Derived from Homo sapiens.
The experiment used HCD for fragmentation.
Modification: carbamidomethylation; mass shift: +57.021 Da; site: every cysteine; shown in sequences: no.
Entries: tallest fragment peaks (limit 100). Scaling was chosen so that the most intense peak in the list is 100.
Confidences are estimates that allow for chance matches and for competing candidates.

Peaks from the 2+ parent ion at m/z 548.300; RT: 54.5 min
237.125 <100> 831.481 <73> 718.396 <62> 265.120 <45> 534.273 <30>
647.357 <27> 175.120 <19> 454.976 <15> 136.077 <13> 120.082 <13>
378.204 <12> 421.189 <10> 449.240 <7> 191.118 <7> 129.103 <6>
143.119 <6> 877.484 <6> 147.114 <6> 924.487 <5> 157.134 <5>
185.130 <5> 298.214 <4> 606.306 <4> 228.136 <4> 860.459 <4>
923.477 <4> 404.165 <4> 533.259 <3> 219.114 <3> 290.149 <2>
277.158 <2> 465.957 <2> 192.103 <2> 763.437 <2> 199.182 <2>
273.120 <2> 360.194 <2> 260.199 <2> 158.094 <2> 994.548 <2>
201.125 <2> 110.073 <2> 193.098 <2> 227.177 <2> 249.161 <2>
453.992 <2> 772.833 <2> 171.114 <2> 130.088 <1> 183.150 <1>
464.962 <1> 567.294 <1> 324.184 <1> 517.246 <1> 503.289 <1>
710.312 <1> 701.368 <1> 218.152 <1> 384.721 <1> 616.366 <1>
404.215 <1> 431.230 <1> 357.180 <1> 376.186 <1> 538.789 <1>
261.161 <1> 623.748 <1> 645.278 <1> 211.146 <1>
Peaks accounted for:
175.120	y1
290.149	y2
421.189	y3
534.273	y4
647.357	y5
324.184	y5(2+)
718.396	y6
831.481	y7
994.548	y8
265.120	b2
378.204	b3
449.240	b4
158.094	y1-17
273.120	y2-17
404.165	y3-17
517.246	y4-17
701.368	y6-17
360.194	b3-18
431.230	b4-18
237.125	a2
157.134	internal LA-28
185.130	internal LA
199.182	internal IL-28
227.177	internal IL
249.161	internal YL-28
277.158	internal YL
298.214	internal LAI
136.077	imm. Y
Best match: TYLAILMDR
Probability: 99%
Close rivals: nothing close
Monoisotopic mass: 1094.5794 Da | Intensity explained: 78% | Backbone bonds with an ion: 8 of 8 | Source protein: Succinate--CoA ligase [GDP-forming] subunit beta, mitochondrial (SUCLG2, Q96I99) | Residues: 152-160 | Protein's organism: Homo sapiens | Order not fixed by the main ion series: none